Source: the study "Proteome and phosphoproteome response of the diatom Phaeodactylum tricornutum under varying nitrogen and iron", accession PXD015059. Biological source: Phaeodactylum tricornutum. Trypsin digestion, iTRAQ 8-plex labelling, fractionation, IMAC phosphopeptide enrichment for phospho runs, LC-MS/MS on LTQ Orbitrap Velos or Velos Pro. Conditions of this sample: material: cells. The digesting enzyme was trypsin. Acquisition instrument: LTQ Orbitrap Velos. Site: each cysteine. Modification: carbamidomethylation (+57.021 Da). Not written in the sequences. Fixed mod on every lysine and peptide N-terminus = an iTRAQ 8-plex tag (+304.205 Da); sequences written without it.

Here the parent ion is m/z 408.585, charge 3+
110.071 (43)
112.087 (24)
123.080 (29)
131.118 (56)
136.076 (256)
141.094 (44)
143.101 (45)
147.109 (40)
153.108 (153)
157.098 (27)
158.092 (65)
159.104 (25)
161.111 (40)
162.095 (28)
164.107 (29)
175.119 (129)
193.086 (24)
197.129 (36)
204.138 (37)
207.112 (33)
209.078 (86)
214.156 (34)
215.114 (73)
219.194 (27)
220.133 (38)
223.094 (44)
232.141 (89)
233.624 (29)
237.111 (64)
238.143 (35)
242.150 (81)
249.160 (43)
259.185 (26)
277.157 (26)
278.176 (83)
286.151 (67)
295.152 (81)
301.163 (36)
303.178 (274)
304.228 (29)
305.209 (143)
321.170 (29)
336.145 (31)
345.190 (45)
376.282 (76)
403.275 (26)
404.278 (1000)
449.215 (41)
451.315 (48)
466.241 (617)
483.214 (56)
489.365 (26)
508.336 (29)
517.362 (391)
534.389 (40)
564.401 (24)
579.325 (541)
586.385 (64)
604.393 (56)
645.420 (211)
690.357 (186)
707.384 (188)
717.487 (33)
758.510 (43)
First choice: VLQLYAGR - 99%
PTMs: only the fixed ones; Molecular formula: C49[13C]7H94N15[15N]O14; Calculated mass: 1222.7341 Da; Intensity explained: 71%; Protein match: Uncharacterized protein (PTTT1_LOCUS40245, A0A8J9SBK4); Residues the ladder does not order: none
What each peak is: imm(R-NH3) at 112.087, imm(Y) at 136.076, y1-NH3 at 158.092, y1 at 175.119, internal-LQ-CO at 214.156, y2-NH3 at 215.114, y2 at 232.141, y4(2+) at 233.624, internal-LQ at 242.150, internal-LY-CO at 249.160, internal-LY at 277.157, y3-NH3 at 286.151, y3 at 303.178, a1 at 376.282, b1 at 404.278, y4-NH3 at 449.215, y4 at 466.241, a2 at 489.365, b2 at 517.362, y5 at 579.325, b3 at 645.420, y6-NH3 at 690.357, y6 at 707.384, b4 at 758.510